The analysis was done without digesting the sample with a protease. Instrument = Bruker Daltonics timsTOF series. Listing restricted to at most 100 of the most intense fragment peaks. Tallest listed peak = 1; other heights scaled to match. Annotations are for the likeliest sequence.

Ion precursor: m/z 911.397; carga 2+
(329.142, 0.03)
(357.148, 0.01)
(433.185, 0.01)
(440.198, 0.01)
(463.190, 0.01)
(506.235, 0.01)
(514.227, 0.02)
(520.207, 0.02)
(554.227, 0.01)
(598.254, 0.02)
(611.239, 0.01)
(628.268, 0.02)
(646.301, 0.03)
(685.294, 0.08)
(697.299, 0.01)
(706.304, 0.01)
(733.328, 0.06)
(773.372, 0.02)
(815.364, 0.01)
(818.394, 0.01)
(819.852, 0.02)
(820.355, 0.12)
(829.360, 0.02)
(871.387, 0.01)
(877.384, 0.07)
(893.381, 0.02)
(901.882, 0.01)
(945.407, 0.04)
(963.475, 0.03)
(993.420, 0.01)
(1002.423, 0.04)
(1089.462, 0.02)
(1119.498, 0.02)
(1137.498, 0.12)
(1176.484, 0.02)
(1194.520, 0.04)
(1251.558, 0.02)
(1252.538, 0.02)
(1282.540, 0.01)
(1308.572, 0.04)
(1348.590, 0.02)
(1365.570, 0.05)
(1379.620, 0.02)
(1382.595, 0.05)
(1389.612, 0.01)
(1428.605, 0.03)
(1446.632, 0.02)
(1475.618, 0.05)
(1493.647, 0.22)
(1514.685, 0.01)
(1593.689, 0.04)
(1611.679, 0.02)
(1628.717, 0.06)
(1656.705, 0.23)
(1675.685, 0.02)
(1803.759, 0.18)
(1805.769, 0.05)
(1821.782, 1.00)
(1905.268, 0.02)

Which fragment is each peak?
329.142 y2 +YF
514.227 y4 +GQ
628.268 y6 +GG
685.294 y7 +G
945.407 y9 +PY
1002.423 y10 +G
1089.462 y11 +S
1176.484 y12 +S
1389.612 y14 +GR
1446.632 y15 +G
1593.689 y16 +F
433.185 b5
646.301 b7 +GR
733.328 b8 +S
820.355 b9 +S
877.384 b10 +G
1137.498 b12 +PY
1194.520 b13 +G
1251.558 b14 +G
1308.572 b15 +G
1365.570 b16 +G
1493.647 b17 +Q
1656.705 b18 +Y
554.227 y5-NH3
611.239 y6-NH3
1428.605 y15-H2O
1119.498 b12-H2O
1475.618 b17-H2O
819.852 b18-H2O++
1628.717 a18
1821.782 p

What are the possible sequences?
GGNFGGRSSGPYGGGGQYF
ID confidence: secure, 99%

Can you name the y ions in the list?
y2, y4, y6, y7, y9, y10, y11, y12, y14, y15 and y16.

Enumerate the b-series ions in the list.
b5, b7, b8, b9, b10, b12, b13, b14, b15, b16, b17 and b18.